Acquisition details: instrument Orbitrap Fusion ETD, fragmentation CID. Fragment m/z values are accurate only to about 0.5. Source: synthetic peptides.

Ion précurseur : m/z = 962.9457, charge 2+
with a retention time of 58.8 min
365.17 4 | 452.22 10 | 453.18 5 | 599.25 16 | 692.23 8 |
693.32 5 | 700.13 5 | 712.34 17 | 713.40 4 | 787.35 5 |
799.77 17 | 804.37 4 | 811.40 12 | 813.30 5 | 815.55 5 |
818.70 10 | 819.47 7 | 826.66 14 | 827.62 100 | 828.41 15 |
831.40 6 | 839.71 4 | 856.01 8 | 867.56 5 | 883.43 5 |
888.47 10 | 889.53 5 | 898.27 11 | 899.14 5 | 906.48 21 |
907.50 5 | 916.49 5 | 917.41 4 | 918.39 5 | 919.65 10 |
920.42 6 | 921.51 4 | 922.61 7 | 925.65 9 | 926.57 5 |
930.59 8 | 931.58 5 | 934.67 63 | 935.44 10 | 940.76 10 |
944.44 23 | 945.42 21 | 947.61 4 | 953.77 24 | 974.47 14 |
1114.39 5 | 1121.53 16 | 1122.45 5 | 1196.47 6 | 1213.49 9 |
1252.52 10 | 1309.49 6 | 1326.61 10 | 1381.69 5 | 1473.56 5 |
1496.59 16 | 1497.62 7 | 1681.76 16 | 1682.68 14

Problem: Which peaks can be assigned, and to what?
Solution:
953.77  p-H2O++
712.34  y6
1496.59  y12
1121.53  y9
599.25  y5
974.47  y8
811.40  y7
452.22  y4
1326.61  b11
1252.52  y10
1213.49  b10
1497.62  y12 13C
1196.47  b10-NH3
1309.49  b11-NH3
1473.56  b12
1122.45  y9 13C
1381.69  y11
787.35  b7-NH3
1114.39  b9
713.40  y6 13C
365.17  y3
804.37  b7

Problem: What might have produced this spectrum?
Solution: NTNVDEMFYVLFSM[Oxidation]AK - 0.99

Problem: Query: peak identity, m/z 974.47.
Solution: m/z 974.47: y8, the last 8 residues (YVLFSMAK), charge 1+.

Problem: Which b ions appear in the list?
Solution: b7, b9, b10, b11 and b12.

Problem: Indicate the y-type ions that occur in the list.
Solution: y3, y4, y5, y6, y7, y8, y9, y10, y11 and y12.